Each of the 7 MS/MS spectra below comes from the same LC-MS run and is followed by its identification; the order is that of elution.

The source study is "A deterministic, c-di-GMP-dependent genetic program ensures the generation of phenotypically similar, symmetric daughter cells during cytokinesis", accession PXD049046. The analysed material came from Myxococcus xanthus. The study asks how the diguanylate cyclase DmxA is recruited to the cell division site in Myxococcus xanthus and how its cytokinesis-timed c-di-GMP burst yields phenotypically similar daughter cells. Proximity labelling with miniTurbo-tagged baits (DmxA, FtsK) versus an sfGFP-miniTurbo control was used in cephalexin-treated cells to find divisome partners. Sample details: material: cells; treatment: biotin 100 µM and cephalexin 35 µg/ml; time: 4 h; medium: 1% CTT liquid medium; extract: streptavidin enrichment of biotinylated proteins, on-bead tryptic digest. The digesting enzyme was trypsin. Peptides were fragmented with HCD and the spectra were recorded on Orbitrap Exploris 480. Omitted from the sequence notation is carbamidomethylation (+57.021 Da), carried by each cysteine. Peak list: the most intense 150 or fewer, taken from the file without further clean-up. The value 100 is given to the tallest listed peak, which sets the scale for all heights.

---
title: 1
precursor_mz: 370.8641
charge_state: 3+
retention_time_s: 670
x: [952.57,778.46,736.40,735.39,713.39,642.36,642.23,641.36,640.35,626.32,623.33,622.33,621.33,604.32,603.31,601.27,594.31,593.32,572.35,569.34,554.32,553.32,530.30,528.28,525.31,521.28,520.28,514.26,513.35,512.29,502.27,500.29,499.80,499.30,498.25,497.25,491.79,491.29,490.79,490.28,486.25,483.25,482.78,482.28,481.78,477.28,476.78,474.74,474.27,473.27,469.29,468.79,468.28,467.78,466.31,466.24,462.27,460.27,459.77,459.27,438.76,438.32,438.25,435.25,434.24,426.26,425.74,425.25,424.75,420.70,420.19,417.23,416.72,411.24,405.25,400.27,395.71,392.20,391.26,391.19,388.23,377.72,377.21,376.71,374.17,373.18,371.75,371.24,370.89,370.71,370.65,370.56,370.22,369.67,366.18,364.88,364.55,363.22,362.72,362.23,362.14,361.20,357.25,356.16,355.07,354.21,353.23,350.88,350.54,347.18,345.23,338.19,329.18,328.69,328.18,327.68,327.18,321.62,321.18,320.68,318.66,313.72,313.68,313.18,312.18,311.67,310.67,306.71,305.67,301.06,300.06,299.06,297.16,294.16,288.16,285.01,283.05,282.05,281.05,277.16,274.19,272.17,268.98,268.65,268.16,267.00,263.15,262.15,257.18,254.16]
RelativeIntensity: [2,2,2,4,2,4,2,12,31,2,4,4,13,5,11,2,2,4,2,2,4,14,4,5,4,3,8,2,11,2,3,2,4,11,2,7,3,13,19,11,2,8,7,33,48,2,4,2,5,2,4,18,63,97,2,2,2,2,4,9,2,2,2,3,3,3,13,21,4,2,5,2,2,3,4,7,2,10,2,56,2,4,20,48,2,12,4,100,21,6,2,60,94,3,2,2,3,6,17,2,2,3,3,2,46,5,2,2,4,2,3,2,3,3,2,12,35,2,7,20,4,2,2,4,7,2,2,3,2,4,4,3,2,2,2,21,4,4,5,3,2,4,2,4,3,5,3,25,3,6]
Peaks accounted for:
262.15 y2 +SR
391.19 y3 +E
405.25 b3 +KLY
520.28 b4 +D
621.33 b5 +T
373.18 y3-H2O
502.27 b4-H2O
603.31 b5-H2O
392.20 y3 isotope
521.28 b4 isotope
604.32 b5-H2O isotope
622.33 b5 isotope
Top hit: KLYDTVESR (0.95)
Mods: none; Calculated mass: 1109.5717 Da

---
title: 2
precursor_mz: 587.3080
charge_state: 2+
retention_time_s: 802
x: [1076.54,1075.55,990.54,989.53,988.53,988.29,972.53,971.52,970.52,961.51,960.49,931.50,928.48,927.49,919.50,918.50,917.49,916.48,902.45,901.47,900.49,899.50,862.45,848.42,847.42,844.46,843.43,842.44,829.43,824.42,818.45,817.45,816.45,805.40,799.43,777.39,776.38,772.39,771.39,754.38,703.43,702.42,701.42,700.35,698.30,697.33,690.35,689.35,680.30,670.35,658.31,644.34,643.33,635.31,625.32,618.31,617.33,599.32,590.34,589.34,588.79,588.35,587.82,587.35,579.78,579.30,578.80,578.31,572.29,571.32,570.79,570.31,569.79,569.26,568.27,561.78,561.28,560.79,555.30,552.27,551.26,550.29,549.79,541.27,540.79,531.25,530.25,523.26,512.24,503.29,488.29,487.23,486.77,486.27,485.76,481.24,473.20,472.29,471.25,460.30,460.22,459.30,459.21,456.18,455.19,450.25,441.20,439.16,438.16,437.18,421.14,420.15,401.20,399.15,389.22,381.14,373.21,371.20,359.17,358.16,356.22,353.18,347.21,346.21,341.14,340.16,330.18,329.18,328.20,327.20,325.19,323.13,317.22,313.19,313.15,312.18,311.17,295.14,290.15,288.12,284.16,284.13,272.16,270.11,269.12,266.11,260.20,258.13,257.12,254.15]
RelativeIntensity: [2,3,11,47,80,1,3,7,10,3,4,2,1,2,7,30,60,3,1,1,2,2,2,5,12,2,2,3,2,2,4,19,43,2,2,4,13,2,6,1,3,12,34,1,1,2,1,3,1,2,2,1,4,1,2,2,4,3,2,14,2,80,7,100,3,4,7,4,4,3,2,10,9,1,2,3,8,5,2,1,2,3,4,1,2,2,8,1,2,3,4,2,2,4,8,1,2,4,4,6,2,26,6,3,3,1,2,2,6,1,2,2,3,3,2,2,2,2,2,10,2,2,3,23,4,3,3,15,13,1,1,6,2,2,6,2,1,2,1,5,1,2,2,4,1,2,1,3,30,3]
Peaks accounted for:
346.21 y3 +QAK
459.30 y4 +I
701.42 y6 +IE
816.45 y7 +D
917.49 y8 +T
988.53 y9 +A
257.12 b3 +GQA
473.20 b5 +TD
328.20 y3-H2O
329.18 y3-NH3
450.25 y8-H2O++
970.52 y9-H2O
485.76 y9-H2O++
549.79 y10-H2O++
340.16 b4-H2O
341.14 b4-NH3
455.19 b5-H2O
568.27 b6-H2O
569.26 b6-NH3
698.30 b7-NH3
578.31 parent-H2O++
270.11 internal ATD-H2O
288.12 internal ATD
356.22 internal IEI
401.20 internal ATDI
471.25 internal DIEI
258.13 b3 isotope
347.21 y3 isotope
460.30 y4 isotope
486.27 y9-H2O++ isotope
486.77 y9-H2O++ 2nd isotope
550.29 y10-H2O++ isotope
702.42 y6 isotope
703.43 y6 2nd isotope
817.45 y7 isotope
818.45 y7 2nd isotope
918.50 y8 isotope
919.50 y8 2nd isotope
971.52 y9-H2O isotope
972.53 y9-H2O 2nd isotope
989.53 y9 isotope
990.54 y9 2nd isotope
Top hit: GQATDIEIQAK (0.99)
Mods: none; Calculated mass: 1172.6037 Da; Protein's organism: Myxococcus xanthus

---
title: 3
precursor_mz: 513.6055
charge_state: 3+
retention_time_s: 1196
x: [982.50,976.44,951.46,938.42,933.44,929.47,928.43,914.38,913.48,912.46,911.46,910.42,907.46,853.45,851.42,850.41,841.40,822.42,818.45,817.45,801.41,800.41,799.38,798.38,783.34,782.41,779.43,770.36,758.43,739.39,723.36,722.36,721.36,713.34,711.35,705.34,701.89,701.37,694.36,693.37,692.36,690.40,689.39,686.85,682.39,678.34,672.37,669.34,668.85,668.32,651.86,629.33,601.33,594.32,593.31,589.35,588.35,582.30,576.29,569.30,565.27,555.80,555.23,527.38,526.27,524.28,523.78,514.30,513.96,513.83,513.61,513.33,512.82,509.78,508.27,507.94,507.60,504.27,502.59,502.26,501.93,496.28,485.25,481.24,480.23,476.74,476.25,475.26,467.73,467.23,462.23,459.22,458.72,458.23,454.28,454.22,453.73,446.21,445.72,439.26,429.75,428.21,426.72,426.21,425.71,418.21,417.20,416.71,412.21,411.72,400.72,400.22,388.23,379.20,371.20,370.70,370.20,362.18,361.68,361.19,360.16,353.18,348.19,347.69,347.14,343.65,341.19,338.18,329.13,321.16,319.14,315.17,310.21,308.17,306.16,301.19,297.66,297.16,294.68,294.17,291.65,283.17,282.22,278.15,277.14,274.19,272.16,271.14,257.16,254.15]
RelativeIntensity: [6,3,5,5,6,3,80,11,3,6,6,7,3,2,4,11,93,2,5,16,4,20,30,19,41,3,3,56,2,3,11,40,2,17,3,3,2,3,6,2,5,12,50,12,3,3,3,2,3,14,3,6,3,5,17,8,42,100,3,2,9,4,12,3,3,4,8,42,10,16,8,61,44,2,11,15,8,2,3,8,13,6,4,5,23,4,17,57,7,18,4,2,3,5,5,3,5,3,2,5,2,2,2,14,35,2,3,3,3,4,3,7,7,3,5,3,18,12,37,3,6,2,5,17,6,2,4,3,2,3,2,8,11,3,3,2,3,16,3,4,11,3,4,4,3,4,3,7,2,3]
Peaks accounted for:
274.19 y2 +VR
388.23 y3 +N
475.26 y4 +S
588.35 y5 +L
294.68 y5++
689.39 y6 +T
817.45 y7 +Q
701.37 y12++
294.17 b2 +HR
480.23 b4 +AD
593.31 b5 +L
297.16 b5++
722.36 b6 +E
361.68 b6++
850.41 b7 +Q
425.71 b7++
951.46 b8 +T
576.29 b10++ +LS
257.16 y2-NH3
458.23 y4-NH3
672.37 y6-NH3
400.22 y7-H2O++
929.47 y8-NH3
277.14 b2-NH3
705.34 b6-NH3
416.71 b7-H2O++
417.20 b7-NH3++
933.44 b8-H2O
467.23 b8-H2O++
694.36 a6
822.42 a7
507.60 parent-H2O+++
507.94 parent-NH3+++
513.61 parent+++
315.17 internal LSN
353.18 internal LEQ-H2O
371.20 internal LEQ
297.66 b5++ isotope
362.18 b6++ isotope
400.72 y7-H2O++ isotope
426.21 b7++ isotope
426.72 b7++ 2nd isotope
467.73 b8-H2O++ isotope
481.24 b4 isotope
508.27 parent-NH3+++ isotope
589.35 y5 isotope
594.32 b5 isotope
690.40 y6 isotope
723.36 b6 isotope
818.45 y7 isotope
Top hit: HRADLEQTLSNVR (0.99)
Mods: none; Calculated mass: 1537.7961 Da
Further peaks fit a co-eluting peptide: LLSGQFTMK, 2+, precursor 512.78. Ions: y2 278.15, y3 379.20, y4 526.27, y6 711.35, y7 798.38, y8 911.46

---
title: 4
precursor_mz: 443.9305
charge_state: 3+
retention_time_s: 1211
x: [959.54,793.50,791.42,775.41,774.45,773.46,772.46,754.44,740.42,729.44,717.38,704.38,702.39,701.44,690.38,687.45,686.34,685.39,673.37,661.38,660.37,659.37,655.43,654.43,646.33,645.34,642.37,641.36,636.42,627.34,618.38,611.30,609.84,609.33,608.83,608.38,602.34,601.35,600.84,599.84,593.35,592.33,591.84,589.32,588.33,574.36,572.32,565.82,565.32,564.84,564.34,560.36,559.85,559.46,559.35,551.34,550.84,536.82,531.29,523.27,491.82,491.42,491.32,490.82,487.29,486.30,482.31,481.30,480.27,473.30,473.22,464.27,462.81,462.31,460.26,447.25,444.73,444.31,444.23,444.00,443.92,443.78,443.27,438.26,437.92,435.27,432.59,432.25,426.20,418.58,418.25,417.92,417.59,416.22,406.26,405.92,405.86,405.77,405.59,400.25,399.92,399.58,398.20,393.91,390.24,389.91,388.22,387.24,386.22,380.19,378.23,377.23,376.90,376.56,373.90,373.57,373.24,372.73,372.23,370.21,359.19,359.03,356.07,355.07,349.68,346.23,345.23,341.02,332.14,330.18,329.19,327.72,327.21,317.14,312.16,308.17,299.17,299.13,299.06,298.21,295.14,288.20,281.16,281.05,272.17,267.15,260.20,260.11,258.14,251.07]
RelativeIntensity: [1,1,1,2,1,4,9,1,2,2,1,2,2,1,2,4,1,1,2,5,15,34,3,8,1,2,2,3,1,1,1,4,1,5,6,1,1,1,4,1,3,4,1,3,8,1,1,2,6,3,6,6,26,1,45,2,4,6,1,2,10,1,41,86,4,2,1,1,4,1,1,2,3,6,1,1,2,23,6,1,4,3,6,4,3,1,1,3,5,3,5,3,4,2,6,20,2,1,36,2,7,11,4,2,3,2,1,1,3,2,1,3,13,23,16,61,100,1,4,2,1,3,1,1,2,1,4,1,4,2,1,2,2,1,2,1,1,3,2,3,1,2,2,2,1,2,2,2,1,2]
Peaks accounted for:
345.23 y3 +LGR
654.43 y6 +PLV
327.72 y6++
405.77 y7++ +R
462.31 y8++ +I
490.82 y9++ +G
559.35 y10++ +H
373.24 y10+++
405.59 y11+++ +P
327.21 y3-H2O
793.50 y7-NH3
482.31 y9-NH3++
550.84 y10-NH3++
332.14 b3-H2O
437.92 parent-H2O+++
308.17 internal HGI
464.27 internal HGIR
373.57 y10+++ isotope
373.90 y10+++ 2nd isotope
405.92 y11+++ isotope
406.26 y11+++ 2nd isotope
438.26 parent-H2O+++ isotope
462.81 y8++ isotope
491.32 y9++ isotope
491.82 y9++ 2nd isotope
559.85 y10++ isotope
560.36 y10++ 2nd isotope
655.43 y6 isotope
Top hit: DPHGIRPLVLGR (0.99)
Mods: none; Calculated mass: 1328.7677 Da; Protein's organism: Myxococcus xanthus

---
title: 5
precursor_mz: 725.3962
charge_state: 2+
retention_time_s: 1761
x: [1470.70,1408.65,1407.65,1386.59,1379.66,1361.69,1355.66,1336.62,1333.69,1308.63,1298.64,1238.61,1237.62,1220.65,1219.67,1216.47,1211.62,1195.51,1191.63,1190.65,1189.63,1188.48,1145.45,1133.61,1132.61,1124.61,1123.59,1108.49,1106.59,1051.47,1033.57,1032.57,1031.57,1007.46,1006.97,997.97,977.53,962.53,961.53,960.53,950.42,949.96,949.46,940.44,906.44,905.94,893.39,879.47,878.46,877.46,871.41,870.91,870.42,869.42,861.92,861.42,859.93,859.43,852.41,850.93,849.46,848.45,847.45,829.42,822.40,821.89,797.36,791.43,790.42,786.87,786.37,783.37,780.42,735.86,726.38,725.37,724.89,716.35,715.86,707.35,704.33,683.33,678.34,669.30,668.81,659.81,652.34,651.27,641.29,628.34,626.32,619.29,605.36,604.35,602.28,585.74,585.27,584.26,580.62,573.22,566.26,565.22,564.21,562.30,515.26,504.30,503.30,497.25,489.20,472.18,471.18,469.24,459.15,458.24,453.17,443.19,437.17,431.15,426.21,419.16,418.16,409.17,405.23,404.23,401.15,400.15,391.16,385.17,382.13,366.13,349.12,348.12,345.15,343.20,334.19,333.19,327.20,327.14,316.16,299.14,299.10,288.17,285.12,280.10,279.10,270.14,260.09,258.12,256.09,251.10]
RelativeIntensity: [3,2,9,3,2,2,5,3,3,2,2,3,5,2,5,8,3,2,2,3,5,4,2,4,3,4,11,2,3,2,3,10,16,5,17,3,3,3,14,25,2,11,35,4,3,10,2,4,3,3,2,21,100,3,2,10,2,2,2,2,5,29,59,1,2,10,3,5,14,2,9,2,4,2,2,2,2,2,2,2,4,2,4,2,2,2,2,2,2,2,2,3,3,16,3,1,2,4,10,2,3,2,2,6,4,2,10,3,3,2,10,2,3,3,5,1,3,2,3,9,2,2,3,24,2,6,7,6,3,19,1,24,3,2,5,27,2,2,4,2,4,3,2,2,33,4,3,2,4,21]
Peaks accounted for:
652.34 y6
879.47 y8 +VQ
1123.59 y10 +PF
562.30 y10++
1237.62 y11 +N
327.20 b3 +VIN
1333.69 y12-NH3
Top hit: VINPFVQSYLGGR (0.90)
Mods: none; Calculated mass: 1448.7776 Da; Protein's organism: Myxococcus xanthus

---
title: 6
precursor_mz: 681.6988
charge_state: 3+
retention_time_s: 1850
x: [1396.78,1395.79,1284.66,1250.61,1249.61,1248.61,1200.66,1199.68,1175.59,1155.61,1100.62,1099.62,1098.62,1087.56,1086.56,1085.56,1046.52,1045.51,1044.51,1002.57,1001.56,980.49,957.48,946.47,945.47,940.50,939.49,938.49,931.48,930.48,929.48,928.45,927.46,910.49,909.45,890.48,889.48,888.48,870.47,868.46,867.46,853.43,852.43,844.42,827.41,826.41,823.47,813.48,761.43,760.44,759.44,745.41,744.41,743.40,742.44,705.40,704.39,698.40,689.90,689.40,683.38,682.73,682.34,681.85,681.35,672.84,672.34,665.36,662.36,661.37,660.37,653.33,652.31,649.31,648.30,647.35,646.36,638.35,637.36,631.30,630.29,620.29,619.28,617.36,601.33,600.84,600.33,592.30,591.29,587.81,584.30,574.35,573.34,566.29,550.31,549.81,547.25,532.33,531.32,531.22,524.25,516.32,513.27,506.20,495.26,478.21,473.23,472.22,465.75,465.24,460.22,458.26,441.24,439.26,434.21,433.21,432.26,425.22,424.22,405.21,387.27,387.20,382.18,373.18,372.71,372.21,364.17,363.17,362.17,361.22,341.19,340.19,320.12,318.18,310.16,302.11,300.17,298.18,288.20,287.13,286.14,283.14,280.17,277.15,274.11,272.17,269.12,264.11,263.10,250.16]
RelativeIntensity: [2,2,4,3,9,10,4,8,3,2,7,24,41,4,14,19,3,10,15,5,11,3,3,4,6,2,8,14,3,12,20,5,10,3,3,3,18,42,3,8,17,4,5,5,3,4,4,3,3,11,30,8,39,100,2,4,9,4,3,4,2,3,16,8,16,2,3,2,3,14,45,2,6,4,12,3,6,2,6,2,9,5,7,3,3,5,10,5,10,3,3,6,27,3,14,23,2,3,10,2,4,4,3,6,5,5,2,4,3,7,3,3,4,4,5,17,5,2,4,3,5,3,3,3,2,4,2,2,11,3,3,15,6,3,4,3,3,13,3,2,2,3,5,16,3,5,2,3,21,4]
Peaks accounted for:
288.20 y2 +LR
387.27 y3 +V
516.32 y4 +E
573.34 y5 +G
660.37 y6 +S
759.44 y7 +V
888.48 y8 +E
1001.56 y9 +I
1098.62 y10 +P
549.81 y10++
1199.68 y11 +T
600.33 y11++
1395.79 y13 +PV
698.40 y13++
263.10 b2 +FD
362.17 b3 +V
433.21 b4 +A
547.25 b6 +GG
648.30 b7 +T
844.42 b9 +PV
945.47 b10 +T
1155.61 b12 +PI
1284.66 b13 +E
870.47 y8-H2O
689.40 y13-H2O++
472.22 b5-H2O
630.29 b7-H2O
826.41 b9-H2O
927.46 b10-H2O
405.21 a4
280.17 internal TPV-H2O
286.14 internal DVA
287.13 internal AGGT
298.18 internal TPV
340.19 internal PIE
439.26 internal PIEV
441.24 internal TPIE
637.36 internal PVTPIE
264.11 b2 isotope
341.19 internal PIE isotope
363.17 b3 isotope
434.21 b4 isotope
550.31 y10++ isotope
600.84 y11++ isotope
661.37 y6 isotope
689.90 y13-H2O++ isotope
760.44 y7 isotope
827.41 b9-H2O isotope
889.48 y8 isotope
890.48 y8 2nd isotope
928.45 b10-H2O isotope
946.47 b10 isotope
1002.57 y9 isotope
1099.62 y10 isotope
1100.62 y10 2nd isotope
Top hit: FDVAGGTPVTPIEVSGEVLR (0.99)
Mods: none; Calculated mass: 2042.0684 Da; Protein's organism: Myxococcus xanthus
Further peaks fit a co-eluting peptide: IGFDWPDVASVR, 2+, precursor 681.34. Ions: b3 318.18, y3 361.22, y4 432.26, y5 531.32, y6 646.36, y7 743.40, y8 929.48, y9 1044.51, y11 1248.61

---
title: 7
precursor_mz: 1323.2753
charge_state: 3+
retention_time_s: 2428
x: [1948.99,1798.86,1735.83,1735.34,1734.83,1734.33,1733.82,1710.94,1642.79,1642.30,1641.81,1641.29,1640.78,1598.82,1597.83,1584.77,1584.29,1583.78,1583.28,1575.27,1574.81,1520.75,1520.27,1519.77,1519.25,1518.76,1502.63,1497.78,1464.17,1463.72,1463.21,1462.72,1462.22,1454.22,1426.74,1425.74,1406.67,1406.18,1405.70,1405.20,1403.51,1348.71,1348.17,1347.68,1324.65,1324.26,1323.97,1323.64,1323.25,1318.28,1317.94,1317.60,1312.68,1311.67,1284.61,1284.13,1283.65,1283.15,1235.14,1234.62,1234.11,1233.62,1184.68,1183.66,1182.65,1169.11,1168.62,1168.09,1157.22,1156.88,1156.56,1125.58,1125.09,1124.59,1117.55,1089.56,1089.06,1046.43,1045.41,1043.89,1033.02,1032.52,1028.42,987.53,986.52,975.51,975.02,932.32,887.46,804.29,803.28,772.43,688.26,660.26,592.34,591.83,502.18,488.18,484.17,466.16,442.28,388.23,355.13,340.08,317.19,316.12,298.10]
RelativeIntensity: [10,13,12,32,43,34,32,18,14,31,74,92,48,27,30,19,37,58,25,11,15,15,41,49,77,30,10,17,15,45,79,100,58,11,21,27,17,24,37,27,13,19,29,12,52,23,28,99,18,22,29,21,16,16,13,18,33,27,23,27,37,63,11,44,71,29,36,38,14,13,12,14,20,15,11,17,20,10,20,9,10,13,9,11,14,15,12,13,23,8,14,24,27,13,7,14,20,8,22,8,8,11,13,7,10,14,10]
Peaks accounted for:
317.19 y3 +AAR
388.23 y4 +A
772.43 y8
887.46 y9 +D
986.52 y10 +V
1182.65 y12 +PV
591.83 y12++
1311.67 y13 +E
1425.74 y14 +N
1597.83 y16 +TA
1948.99 y19 +THL
975.02 y19++
1032.52 y20++ +D
1089.06 y21++ +L
1124.59 y22++ +A
1168.09 y23++ +S
1233.62 y24++ +M
1283.15 y25++ +V
1347.68 y26++ +E
1405.20 y27++ +D
1462.22 y28++ +N
1518.76 y29++ +L
1583.28 y30++ +E
1640.78 y31++ +D
1733.82 y32++ +W
316.12 b3 +GEE
502.18 b5 +GE
688.26 b6 +W
803.28 b7 +D
932.32 b8 +E
1045.41 b9 +L
1403.51 b12 +NDE
298.10 b3-H2O
355.13 b4-H2O
484.17 b5-H2O
1317.60 parent-NH3+++
488.18 internal GEWD
804.29 b7 isotope
975.51 y19++ isotope
987.53 y10 isotope
1033.02 y20++ isotope
1089.56 y21++ isotope
1125.09 y22++ isotope
1183.66 y12 isotope
1234.11 y24++ isotope
1283.65 y25++ isotope
1312.68 y13 isotope
1317.94 parent-NH3+++ isotope
1318.28 parent-NH3+++ 2nd isotope
1348.17 y26++ isotope
1405.70 y27++ isotope
1426.74 y14 isotope
1462.72 y28++ isotope
1463.21 y28++ 2nd isotope
1463.72 y28++ 3rd isotope
1519.25 y29++ isotope
1519.77 y29++ 2nd isotope
1520.27 y29++ 3rd isotope
1583.78 y30++ isotope
1584.29 y30++ 2nd isotope
1598.82 y16 isotope
1641.29 y31++ isotope
1641.81 y31++ 2nd isotope
1642.30 y31++ 3rd isotope
1734.33 y32++ isotope
1734.83 y32++ 2nd isotope
1735.34 y32++ 3rd isotope
Top hit: GEEGEWDELNDEVMSALDTHLTANEPVVDEAALAAAR (0.99)
Mods: none; Calculated mass: 3966.8065 Da; Protein's organism: Myxococcus xanthus